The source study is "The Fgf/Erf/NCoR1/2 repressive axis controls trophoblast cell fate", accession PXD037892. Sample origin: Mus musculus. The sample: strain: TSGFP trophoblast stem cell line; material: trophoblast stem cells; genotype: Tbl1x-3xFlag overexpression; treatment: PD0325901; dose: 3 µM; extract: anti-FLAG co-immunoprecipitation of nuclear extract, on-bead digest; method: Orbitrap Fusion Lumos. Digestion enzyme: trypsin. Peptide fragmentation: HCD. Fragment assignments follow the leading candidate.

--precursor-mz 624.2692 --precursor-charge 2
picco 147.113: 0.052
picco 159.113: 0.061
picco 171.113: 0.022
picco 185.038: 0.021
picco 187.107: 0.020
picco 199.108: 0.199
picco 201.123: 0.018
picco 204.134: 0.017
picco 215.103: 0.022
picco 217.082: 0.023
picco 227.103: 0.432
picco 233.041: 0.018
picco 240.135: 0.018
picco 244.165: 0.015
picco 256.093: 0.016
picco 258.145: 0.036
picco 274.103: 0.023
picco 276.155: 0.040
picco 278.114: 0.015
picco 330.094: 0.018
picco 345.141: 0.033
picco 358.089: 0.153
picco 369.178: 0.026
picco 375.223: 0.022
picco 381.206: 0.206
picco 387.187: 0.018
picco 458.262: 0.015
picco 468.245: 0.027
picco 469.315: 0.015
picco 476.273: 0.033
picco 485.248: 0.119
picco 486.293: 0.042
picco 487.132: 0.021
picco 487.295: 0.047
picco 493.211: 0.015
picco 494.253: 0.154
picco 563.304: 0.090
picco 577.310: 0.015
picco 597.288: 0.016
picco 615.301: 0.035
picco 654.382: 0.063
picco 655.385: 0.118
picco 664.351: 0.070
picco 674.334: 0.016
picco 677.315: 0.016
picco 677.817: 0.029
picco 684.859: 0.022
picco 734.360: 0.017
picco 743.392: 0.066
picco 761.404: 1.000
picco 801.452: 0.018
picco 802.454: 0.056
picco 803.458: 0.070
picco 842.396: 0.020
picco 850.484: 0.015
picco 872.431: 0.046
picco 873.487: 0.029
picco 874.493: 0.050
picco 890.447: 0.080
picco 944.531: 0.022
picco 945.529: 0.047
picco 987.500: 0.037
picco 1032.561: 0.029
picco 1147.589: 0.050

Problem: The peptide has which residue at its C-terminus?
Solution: K (lysine).

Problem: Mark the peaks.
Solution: 147.11 [y1] | 276.16 [y2] | 375.22 [y3] | 476.27 [y4] | 563.30 [y5] | 664.35 [y6] | 761.40 [y7] | 381.21 [y7^2] | 890.45 [y8] | 987.50 [y9] | 494.25 [y9^2] | 358.09 [b3] | 487.13 [b4] | 258.15 [y2-18] | 458.26 [y4-18] | 743.39 [y7-18] | 872.43 [y8-18] | 485.25 [y9-18^2] | 233.04 [a2] | 330.09 [a3] | 171.11 [internal-PT-28] | 199.11 [internal-PT] | 201.12 [internal-TV] | 227.10 [internal-PE] | 387.19 [internal-PTST] | 615.30 [internal-PTSTVE]

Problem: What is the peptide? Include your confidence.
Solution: [-17.0265]-QC[+45.9877]PEPTSTVEK
Match probability: 99%

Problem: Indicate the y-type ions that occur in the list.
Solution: y1, y2, y3, y4, y5, y6, y7, y8 and y9.

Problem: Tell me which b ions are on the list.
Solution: b3 and b4.

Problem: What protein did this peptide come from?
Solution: Probable helicase senataxin (Setx, A2AKX3), residues 1264 to 1274.

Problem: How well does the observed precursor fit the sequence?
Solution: Against the calculated m/z of 624.2678, the error is +2.3 ppm.